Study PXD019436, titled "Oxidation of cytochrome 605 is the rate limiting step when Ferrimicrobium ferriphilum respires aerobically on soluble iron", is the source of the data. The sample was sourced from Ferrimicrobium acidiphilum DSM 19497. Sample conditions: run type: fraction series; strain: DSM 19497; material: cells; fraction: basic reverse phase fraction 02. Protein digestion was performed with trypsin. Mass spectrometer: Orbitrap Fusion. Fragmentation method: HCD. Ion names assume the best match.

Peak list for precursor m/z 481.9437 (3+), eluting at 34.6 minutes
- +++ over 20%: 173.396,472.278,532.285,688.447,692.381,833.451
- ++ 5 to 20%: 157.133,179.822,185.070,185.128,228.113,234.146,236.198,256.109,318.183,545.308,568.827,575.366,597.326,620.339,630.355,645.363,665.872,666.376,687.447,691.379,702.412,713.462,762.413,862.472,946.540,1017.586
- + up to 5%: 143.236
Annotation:
620.339,y5
691.379,y6
762.413,y7
833.451,y8
946.540,y9
630.355,y12 2+
665.872,y13 2+
185.128,b2
157.133,a2
Best hit: LAEALLAAATN[Deamidated]TKR (90%)
Calculated mass: 1442.8093 Da
Error: -0.0 ppm
Backbone bonds with an ion: 7 of 13
Protein match: Recombination protein RecR (recR, A0A0D8FTF8)
Position in protein: 42-55
Neutral mass: 1442.809 Da